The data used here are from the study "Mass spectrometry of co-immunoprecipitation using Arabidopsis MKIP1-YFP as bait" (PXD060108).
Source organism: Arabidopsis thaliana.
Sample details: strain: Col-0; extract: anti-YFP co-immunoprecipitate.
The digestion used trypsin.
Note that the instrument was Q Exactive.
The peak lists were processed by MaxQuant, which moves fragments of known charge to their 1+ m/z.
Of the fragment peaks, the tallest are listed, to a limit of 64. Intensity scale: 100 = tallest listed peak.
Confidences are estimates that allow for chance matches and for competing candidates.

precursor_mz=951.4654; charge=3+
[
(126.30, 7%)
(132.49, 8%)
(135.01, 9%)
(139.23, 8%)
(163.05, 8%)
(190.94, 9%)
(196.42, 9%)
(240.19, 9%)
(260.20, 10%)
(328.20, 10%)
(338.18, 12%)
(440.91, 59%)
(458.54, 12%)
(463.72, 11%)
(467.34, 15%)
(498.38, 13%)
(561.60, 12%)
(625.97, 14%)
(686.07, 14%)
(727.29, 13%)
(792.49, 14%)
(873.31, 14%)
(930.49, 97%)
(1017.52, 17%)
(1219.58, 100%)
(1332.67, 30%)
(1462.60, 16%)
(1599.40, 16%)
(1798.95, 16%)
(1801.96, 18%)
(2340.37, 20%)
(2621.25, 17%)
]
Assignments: 260.20 -> y2 +LK, 930.49 -> y9, 1017.52 -> y10 +S, 1219.58 -> y12 +SD, 1332.67 -> y13 +L
Sequence: LSSEYVEGNQGGSLVLSDSPQDSTAALK 60%